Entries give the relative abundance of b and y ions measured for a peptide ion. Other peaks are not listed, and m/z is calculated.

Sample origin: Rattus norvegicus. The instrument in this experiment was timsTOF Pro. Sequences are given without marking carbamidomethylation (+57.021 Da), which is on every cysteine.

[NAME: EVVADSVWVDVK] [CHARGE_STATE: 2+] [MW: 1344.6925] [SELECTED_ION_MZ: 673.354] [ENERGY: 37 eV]
              Ion m/z    Relative intensity                   ion
-----------------------------------------------------------------
              229.118                    22                    b2
              246.181                    57                    y2
              328.187                    28                    b3
              361.208                    37                    y3
              399.224                     4                    b4
              460.277                    24                    y4
              514.251                    20                    b5
              601.283                    14                    b6
              646.356                    90                    y5
              700.351                    20                    b7
              745.424                    33                    y6
              832.456                    37                    y7
              886.430                     4                    b8
              947.483                    45                    y8
              985.499                    26                    b9
             1018.520                   100                    y9
             1100.526                    21                   b10
             1117.589                    43                   y10
             1199.594                    18                   b11
             1216.657                    11                   y11

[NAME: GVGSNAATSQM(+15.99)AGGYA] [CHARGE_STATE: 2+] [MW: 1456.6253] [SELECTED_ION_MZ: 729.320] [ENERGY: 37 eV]
              Ion m/z    Relative intensity                   ion
-----------------------------------------------------------------
              486.231                    74                    b6
              557.268                    25                    b7
              585.234                    85                    y6
              658.315                    67                    b8
              713.292                    79                    y7
              800.324                   100                    y8
              873.406                    81                   b10
              901.372                    66                    y9
             1091.479                    38                   b12

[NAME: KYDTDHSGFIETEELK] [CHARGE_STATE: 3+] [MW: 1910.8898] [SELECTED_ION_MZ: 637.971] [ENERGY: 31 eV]
              Ion m/z    Relative intensity                   ion
-----------------------------------------------------------------
              380.667                   100                b6(2+)
              389.239                    38                    y3
              407.193                    62                    b3
              424.183                    16                b7(2+)
              518.282                    59                    y4
              526.228                    77                b9(2+)
              582.770                     7               b10(2+)
              619.330                    54                    y5
              623.267                    57                    b5
              645.322                    54               y11(2+)
              647.291                    57               b11(2+)
              697.815                    70               b12(2+)
              702.836                    82               y12(2+)
              748.372                    37                    y6
              753.360                    57               y13(2+)
              760.326                    62                    b6
              810.873                    60               y14(2+)
              826.857                    56               b14(2+)
              861.456                    19                    y7
              892.405                    40               y15(2+)
              904.380                    51                    b8
             1051.448                    28                    b9
             1065.546                    66                    y9
             1152.578                    48                   y10
             1289.637                     7                   y11

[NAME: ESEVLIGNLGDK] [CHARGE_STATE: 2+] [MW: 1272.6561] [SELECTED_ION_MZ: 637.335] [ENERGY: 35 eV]
              Ion m/z    Relative intensity                   ion
-----------------------------------------------------------------
              217.082                    40                    b2
              346.124                    40                    b3
              432.245                    34                    y4
              445.193                    37                    b4
              546.288                    37                    y5
              558.277                    29                    b5
              603.310                    89                    y6
              671.361                     5                    b6
              716.394                    51                    y7
              829.478                   100                    y8
              928.546                    31                    y9
             1057.589                    14                   y10
             1144.621                    27                   y11

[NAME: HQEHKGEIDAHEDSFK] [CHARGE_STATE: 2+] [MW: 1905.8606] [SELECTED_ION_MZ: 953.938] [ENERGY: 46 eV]
              Ion m/z    Relative intensity                   ion
-----------------------------------------------------------------
              294.181                    97                    y2
              395.167                    58                    b3
              496.240                    25                    y4
              532.226                    40                    b4
              660.321                    89                    b5
              717.343                    22                    b6
              833.379                    53                    y7
              948.406                   100                    y8
              959.469                    48                    b8
             1074.496                    65                    b9
             1282.592                    30                   b11